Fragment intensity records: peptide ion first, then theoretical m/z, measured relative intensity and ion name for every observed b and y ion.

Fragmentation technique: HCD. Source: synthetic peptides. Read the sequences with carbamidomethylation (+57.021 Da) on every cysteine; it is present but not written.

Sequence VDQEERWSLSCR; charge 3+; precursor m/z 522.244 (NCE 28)
175.119 10 y1
215.103 90 b2
335.150 10 y2
343.161 20 b3
422.182 80 y3
482.743 40 y7(2+)
535.266 60 y4
547.264 150 y8(2+)
611.785 240 y9(2+)
622.298 40 y5
675.815 639 y10(2+)
733.328 999 y11(2+)
757.348 10 b6
808.377 20 y6

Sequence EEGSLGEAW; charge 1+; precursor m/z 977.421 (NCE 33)
205.097 920 y1
259.092 710 b2
276.134 999 y2
316.114 683 b3
403.146 579 b4
405.177 79 y3
462.198 237 y4
516.230 105 b5
573.251 184 b6
575.282 79 y5
702.294 184 b7

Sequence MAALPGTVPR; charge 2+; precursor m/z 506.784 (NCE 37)
175.119 60 y1
203.085 440 b2
272.172 70 y2
274.122 589 b3
313.685 150 y6(2+)
371.240 10 y3
472.288 20 y4
529.309 90 y5
626.362 999 y6
739.446 70 y7
810.483 150 y8
881.520 60 y9

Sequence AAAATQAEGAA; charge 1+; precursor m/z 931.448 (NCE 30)
143.081 120 b2
161.092 40 y2
214.119 649 b3
285.156 609 b4
347.156 120 y4
386.203 460 b5
418.193 110 y5
514.262 999 b6
546.252 250 y6
585.299 849 b7
647.299 120 y7
714.342 310 b8
771.363 410 b9
842.400 220 b10

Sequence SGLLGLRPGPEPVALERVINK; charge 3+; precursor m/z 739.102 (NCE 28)
147.113 91 y1
258.145 590 b3
261.156 136 y2
371.229 91 b4
471.790 45 y8(2+)
569.851 409 y10(2+)
587.833 91 b12(2+)
697.436 182 b7
758.452 91 y6
759.936 136 y14(2+)
837.986 91 y15(2+)
871.536 182 y7
894.528 136 y16(2+)
921.533 45 b18(2+)
923.039 999 y17(2+)
942.573 318 y8
978.075 182 b19(2+)
979.581 636 y18(2+)
1035.097 136 b20(2+)
1041.641 91 y9
1077.605 363 b11
1138.694 182 y10

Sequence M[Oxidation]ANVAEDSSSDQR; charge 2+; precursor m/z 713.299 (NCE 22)
175.119 30 y1
219.080 310 b2
303.178 150 y2
333.123 170 b3
418.204 40 y3
432.191 529 b4
503.228 210 b5
505.237 70 y4
592.269 90 y5
604.263 70 y11(2+)
632.271 100 b6
679.301 170 y6
747.298 80 b7
794.328 270 y7
834.330 30 b8
921.362 40 b9
923.370 440 y8
994.407 999 y9
1093.476 220 y10
1123.421 60 b11
1207.519 270 y11

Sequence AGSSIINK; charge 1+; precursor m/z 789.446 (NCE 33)
129.066 46 b2
147.113 232 y1
216.098 116 b3
261.156 999 y2
303.130 395 b4
374.240 883 y3
416.214 604 b5
487.324 128 y4
529.298 105 b6
574.356 70 y5
661.388 81 y6
718.409 46 y7

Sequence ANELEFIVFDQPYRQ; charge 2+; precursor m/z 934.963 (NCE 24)
147.076 50 y1
186.087 150 b2
303.178 140 y2
315.130 340 b3
428.214 170 b4
466.241 50 y3
557.257 180 b5
563.294 849 y4
691.352 480 y5
704.325 260 b6
806.379 450 y6
817.409 360 b7
861.928 70 b14(2+)
899.444 160 y14(2+)
916.477 290 b8
953.448 969 y7
1052.516 999 y8
1063.546 130 b9
1165.600 350 y9
1178.573 70 b10
1306.631 120 b11
1312.668 500 y10
1441.711 300 y11
1554.795 50 y12

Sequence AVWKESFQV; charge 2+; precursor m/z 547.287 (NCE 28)
118.086 390 y1
171.113 989 b2
246.145 220 y2
351.184 10 b6(2+)
357.192 100 b3
393.213 50 y3
424.719 30 b7(2+)
462.235 70 y7(2+)
480.245 30 y4
485.287 40 b4
488.748 50 b8(2+)
511.769 20 y8(2+)
609.288 50 y5
614.330 110 b5
701.362 300 b6
737.383 290 y6
848.430 460 b7
923.462 999 y7
976.489 180 b8

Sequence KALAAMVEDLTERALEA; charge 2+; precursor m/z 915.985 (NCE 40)
200.139 256 b2
313.223 314 b3
384.261 430 b4
455.298 302 b5
559.320 383 y5
586.338 163 b6
685.407 93 b7
688.362 105 y6
714.879 23 b13(2+)
789.410 198 y7
814.449 35 b8
902.494 999 y8
929.476 46 b9
1017.521 395 y9
1146.564 476 y10
1245.632 441 y11
1376.673 395 y12
1447.710 290 y13
1518.747 209 y14
1631.831 70 y15
1702.868 35 y16

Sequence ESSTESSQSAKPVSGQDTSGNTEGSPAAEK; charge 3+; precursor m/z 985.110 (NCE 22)
347.193 111 y3
515.282 444 y5
534.204 111 b5
659.336 333 y7
774.842 111 y16(2+)
788.378 222 y8
795.866 111 b16(2+)
818.358 444 y17(2+)
853.379 222 b17(2+)
889.426 222 y9
903.903 222 b18(2+)
916.419 999 y19(2+)
947.419 111 b19(2+)
980.466 555 y20(2+)
994.396 111 b10
1003.469 111 y10
1015.985 222 y21(2+)
1032.951 222 b21(2+)
1059.501 444 y22(2+)
1060.491 444 y11
1122.491 222 b11
1123.530 222 y23(2+)
1147.523 222 y12
1147.996 111 b23(2+)
1167.046 222 y24(2+)
1210.562 333 y25(2+)
1220.023 111 b25(2+)
1248.570 111 y13
1318.612 111 b13

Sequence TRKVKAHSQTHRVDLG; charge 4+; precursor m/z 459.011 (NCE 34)
258.156 60 b2
307.211 60 b5(2+)
342.729 50 b6(2+)
346.205 80 b9(3+)
386.251 80 b3
411.259 290 b7(2+)
454.775 160 b8(2+)
477.608 60 b12(3+)
506.762 90 y9(2+)
518.804 80 b9(2+)
548.973 999 b14(3+)
559.320 90 y5
569.328 60 b10(2+)
575.292 60 y10(2+)
613.414 70 b5
684.452 60 b6
696.379 60 y6
797.426 60 y7

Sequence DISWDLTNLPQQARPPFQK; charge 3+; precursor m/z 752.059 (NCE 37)
147.113 70 y1
229.118 410 b2
275.171 40 y2
316.150 140 b3
422.240 20 y3
486.275 10 y8(2+)
502.230 30 b4
519.293 40 y4
550.304 40 y9(2+)
598.830 410 y10(2+)
616.345 340 y5
617.257 20 b5
655.372 60 y11(2+)
712.394 10 y12(2+)
762.918 40 y13(2+)
772.446 100 y6
819.460 30 y14(2+)
843.484 150 y7
876.973 20 y15(2+)
971.542 180 y8
1099.601 90 y9
1196.653 999 y10
1309.738 70 y11
1423.781 60 y12
1524.828 30 y13